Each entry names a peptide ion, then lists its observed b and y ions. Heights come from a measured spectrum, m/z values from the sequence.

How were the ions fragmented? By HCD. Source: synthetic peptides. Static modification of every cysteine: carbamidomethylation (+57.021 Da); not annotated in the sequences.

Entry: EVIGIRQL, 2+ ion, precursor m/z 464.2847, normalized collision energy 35
132.102 [2.0] y1; 229.118 [13.0] b2; 260.160 [2.0] y2; 350.229 [2.0] y6²⁺; 416.262 [19.0] y3;
529.346 [9.0] y4; 586.367 [100.0] y5; 699.451 [53.0] y6; 798.520 [2.0] y7

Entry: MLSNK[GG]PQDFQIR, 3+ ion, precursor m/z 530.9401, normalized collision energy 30
175.119 [8.0] y1; 245.132 [13.0] b2; 288.203 [4.0] y2; 332.164 [1.0] b3; 416.262 [8.0] y3;
452.238 [15.0] y7²⁺; 563.330 [21.0] y4; 573.307 [19.0] y8²⁺; 630.328 [2.0] y9²⁺; 652.309 [1.0] b10²⁺;
673.844 [9.0] y10²⁺; 678.357 [25.0] y5; 688.345 [4.0] b5; 730.386 [5.0] y11²⁺; 806.416 [12.0] y6;
903.468 [100.0] y7

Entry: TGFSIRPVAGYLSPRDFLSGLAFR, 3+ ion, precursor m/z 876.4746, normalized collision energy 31
175.119 [66.7] y1; 662.362 [16.7] b6; 859.455 [50.0] b16²⁺; 910.515 [33.3] y8; 983.531 [100.0] y18²⁺;
1061.558 [16.7] b20²⁺; 1153.618 [50.0] b22²⁺; 1262.689 [33.3] b12

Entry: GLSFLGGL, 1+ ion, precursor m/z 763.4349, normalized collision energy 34
132.102 [37.3] y1; 171.113 [62.7] b2; 189.123 [33.3] y2; 246.145 [47.1] y3; 258.145 [100.0] b3;
359.229 [54.9] y4; 405.213 [100.0] b4; 506.297 [21.6] y5; 518.297 [31.4] b5

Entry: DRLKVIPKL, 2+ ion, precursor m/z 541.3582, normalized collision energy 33
132.102 [3.0] y1; 260.197 [13.0] y2; 272.135 [3.0] b2; 306.695 [2.0] b5²⁺; 357.250 [42.0] y3;
363.237 [3.0] b6²⁺; 411.763 [8.0] b7²⁺; 470.334 [3.0] y4; 475.811 [23.0] b8²⁺; 483.845 [7.0] y8²⁺;
513.314 [6.0] b4; 612.383 [22.0] b5; 725.467 [100.0] b6; 822.520 [2.0] b7; 950.615 [2.0] b8

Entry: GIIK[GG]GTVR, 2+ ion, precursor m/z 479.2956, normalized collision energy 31
171.113 [18.0] b2; 175.119 [11.0] y1; 274.187 [4.0] y2; 284.197 [5.0] b3; 337.701 [10.0] y5²⁺;
375.235 [5.0] y3; 394.243 [56.0] y6²⁺; 432.257 [100.0] y4; 450.785 [7.0] y7²⁺; 526.335 [4.0] b4;
674.394 [100.0] y5; 787.478 [82.0] y6

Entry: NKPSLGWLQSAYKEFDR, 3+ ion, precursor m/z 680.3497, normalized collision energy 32
175.119 [12.0] y1; 214.119 [4.0] b4²⁺; 243.145 [23.0] b2; 299.171 [3.0] b6²⁺; 392.211 [5.0] b7²⁺;
429.211 [13.0] y6²⁺; 437.214 [4.0] y3; 464.730 [4.0] y7²⁺; 508.246 [8.0] y8²⁺; 540.314 [4.0] b5;
597.336 [13.0] b6; 628.817 [4.0] y10²⁺; 694.352 [34.0] y5; 721.857 [5.0] y11²⁺; 750.367 [12.0] y12²⁺;
783.415 [36.0] b7; 806.910 [14.0] y13²⁺; 850.426 [14.0] y14²⁺; 857.415 [53.0] y6; 875.452 [5.0] b15²⁺;
896.499 [16.0] b8; 898.952 [100.0] y15²⁺; 928.452 [31.0] y7; 1015.484 [84.0] y8; 1143.543 [55.0] y9;
1256.627 [29.0] y10; 1442.706 [9.0] y11; 1499.728 [7.0] y12

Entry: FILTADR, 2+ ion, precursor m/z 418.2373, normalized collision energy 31
175.119 [25.0] y1; 261.160 [16.0] b2; 361.183 [7.0] y3; 462.231 [29.0] y4; 575.315 [100.0] y5;
688.399 [9.0] y6

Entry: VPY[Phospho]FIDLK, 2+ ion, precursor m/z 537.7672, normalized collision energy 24
147.113 [6.0] y1; 197.128 [3.0] b2; 260.197 [54.0] y2; 375.224 [1.0] y3; 440.158 [2.0] b3;
488.233 [100.0] y7²⁺; 587.227 [1.0] b4; 635.376 [1.0] y5; 700.311 [2.0] b5; 815.338 [49.0] b6;
878.406 [8.0] y6; 928.422 [3.0] b7; 975.459 [11.0] y7

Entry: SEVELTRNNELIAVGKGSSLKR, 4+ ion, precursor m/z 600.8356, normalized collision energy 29
175.119 [8.0] y1; 217.082 [61.0] b2; 316.150 [10.0] b3; 324.195 [2.0] y6²⁺; 372.568 [1.0] y11³⁺;
388.243 [4.0] y7²⁺; 416.754 [9.0] y8²⁺; 445.193 [5.0] b4; 466.288 [12.0] y9²⁺; 501.806 [20.0] y10²⁺;
522.259 [1.0] b9²⁺; 558.348 [16.0] y11²⁺; 581.339 [4.0] y16³⁺; 586.781 [4.0] b10²⁺; 590.362 [3.0] y5;
614.890 [10.0] y12²⁺; 615.022 [20.0] y17³⁺; 647.383 [19.0] y6; 652.716 [32.0] y18³⁺; 679.412 [3.0] y13²⁺;
695.731 [62.0] y19³⁺; 728.753 [100.0] y20³⁺; 771.768 [4.0] y21³⁺; 775.478 [3.0] y7; 793.455 [2.0] y15²⁺;
832.500 [15.0] y8; 931.568 [4.0] y9; 1002.605 [6.0] y10; 1115.690 [1.0] y11; 1172.554 [2.0] b10

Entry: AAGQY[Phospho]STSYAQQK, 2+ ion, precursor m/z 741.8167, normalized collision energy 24
143.081 [6.0] b2; 147.113 [6.0] y1; 200.103 [2.0] b3; 275.171 [11.0] y2; 328.162 [13.0] b4;
403.230 [10.0] y3; 474.267 [23.0] y4; 571.191 [18.0] b5; 637.330 [14.0] y5; 642.269 [19.0] y10²⁺;
658.223 [4.0] b6; 670.780 [100.0] y11²⁺; 706.298 [17.0] y12²⁺; 724.362 [18.0] y6; 759.271 [5.0] b7;
825.410 [14.0] y7; 846.303 [3.0] b8; 912.442 [29.0] y8; 1009.366 [5.0] b9; 1080.403 [4.0] b10;
1155.472 [30.0] y9; 1208.462 [4.0] b11; 1336.521 [3.0] b12; 1340.552 [3.0] y11

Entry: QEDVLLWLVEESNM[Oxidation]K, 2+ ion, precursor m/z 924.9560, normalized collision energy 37
147.113 [10.8] y1; 258.108 [41.9] b2; 294.148 [32.4] y2; 373.135 [100.0] b3; 408.191 [27.0] y3;
472.204 [48.7] b4; 495.223 [59.5] y4; 585.288 [18.9] b5; 624.266 [29.7] y5; 698.372 [8.1] b6;
753.308 [37.8] y6; 852.377 [37.8] y7; 884.451 [14.9] b7; 965.461 [29.7] y8; 997.535 [5.4] b8;
1151.540 [28.4] y9; 1264.624 [12.2] y10; 1377.708 [4.1] y11

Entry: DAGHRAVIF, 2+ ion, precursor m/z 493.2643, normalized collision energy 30
166.086 [43.0] y1; 187.071 [9.0] b2; 269.130 [1.0] b5²⁺; 279.170 [24.0] y2; 304.649 [24.0] b6²⁺;
354.183 [100.0] b7²⁺; 371.722 [7.0] y6²⁺; 381.152 [2.0] b4; 400.232 [11.0] y7²⁺; 410.725 [44.0] b8²⁺;
435.751 [9.0] y8²⁺; 537.253 [4.0] b5; 605.377 [7.0] y5; 608.290 [13.0] b6; 707.358 [71.0] b7;
742.436 [4.0] y6; 799.457 [17.0] y7; 820.442 [22.0] b8

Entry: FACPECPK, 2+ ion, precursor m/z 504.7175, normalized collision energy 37
147.113 [11.0] y1; 219.113 [23.0] b2; 244.166 [39.0] y2; 315.649 [16.0] y5²⁺; 379.143 [10.0] b3;
395.665 [6.0] y6²⁺; 404.196 [48.0] y3; 533.239 [16.0] y4; 630.292 [100.0] y5; 790.322 [25.0] y6;
861.359 [12.0] y7